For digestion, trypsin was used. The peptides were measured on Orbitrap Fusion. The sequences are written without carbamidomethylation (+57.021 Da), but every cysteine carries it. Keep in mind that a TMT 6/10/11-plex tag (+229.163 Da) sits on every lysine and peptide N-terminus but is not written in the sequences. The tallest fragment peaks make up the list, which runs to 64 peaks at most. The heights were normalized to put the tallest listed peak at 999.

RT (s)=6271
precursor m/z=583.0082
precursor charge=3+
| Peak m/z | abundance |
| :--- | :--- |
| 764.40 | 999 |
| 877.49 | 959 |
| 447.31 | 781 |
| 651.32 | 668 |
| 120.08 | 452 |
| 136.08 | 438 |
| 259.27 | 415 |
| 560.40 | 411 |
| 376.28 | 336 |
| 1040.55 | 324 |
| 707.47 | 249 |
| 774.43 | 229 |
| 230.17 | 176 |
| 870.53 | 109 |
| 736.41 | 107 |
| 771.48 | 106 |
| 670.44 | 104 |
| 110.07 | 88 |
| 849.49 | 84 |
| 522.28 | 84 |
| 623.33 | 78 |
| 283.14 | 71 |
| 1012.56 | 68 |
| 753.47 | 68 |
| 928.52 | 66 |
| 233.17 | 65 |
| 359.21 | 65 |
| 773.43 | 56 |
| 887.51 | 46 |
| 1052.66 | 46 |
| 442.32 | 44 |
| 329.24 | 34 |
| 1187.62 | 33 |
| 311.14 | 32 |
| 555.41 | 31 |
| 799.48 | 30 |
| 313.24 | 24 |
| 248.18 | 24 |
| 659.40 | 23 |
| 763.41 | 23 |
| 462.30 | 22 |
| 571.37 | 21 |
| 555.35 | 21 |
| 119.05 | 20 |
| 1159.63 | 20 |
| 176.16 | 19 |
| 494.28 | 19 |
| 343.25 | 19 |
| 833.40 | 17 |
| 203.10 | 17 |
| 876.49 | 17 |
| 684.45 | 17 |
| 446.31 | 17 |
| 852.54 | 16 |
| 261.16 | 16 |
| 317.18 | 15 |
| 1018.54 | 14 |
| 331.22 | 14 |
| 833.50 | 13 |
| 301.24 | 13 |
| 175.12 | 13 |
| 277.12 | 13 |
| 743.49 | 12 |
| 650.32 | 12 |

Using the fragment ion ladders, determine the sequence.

Precursor at m/z 583.0082 and 3+, hence neutral mass 1746.003 Da.

The y series goes from the C-terminus, and its starting value is water plus a proton (19.018):
y1 376.28: +357.26 = K(+229.16)
y2 447.31: +71.03 = A
y3 560.40: +113.09 = L/I
y4 707.47: +147.07 = F
y5 870.53: +163.06 = Y
Difference between MH+ and the last y ion: 876.48 = residues not identified by this step

b ladder from the N-terminus, baseline proton = 1.007:
b1 359.21: +358.20 = E with the terminal +229.16
b2 522.28: +163.07 = Y
b3 651.32: +129.04 = E
b4 764.40: +113.08 = L/I
b5 877.49: +113.09 = L/I
b6 1040.55: +163.06 = Y
b7 1187.62: +147.07 = F
How far from the last b ion to MH+ minus water? 541.38 = residues not identified by this step

The matching sequence is EYELLYFLAK, which has a calculated mass of 1746.001 Da. The ladders do not distinguish L from I.

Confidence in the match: 99%
Labelled peaks: immonium F at 120.08 | immonium Y at 136.08 | whole tag at 230.17 | int FL-CO at 233.17 | int FL at 261.16 | int YF-CO at 283.14 | int YF at 311.14 | a1 at 331.22 | b1 at 359.21 | y1 at 376.28 | y2 at 447.31 | a2 at 494.28 | b2 at 522.28 | y3 at 560.40 | a3 at 623.33 | b3 at 651.32 | y4 at 707.47 | a4 at 736.41 | b4 at 764.40 | a5 at 849.49 | y5 at 870.53 | b5 at 877.49 | a6 at 1012.56 | b6 at 1040.55 | a7 at 1159.63 | b7 at 1187.62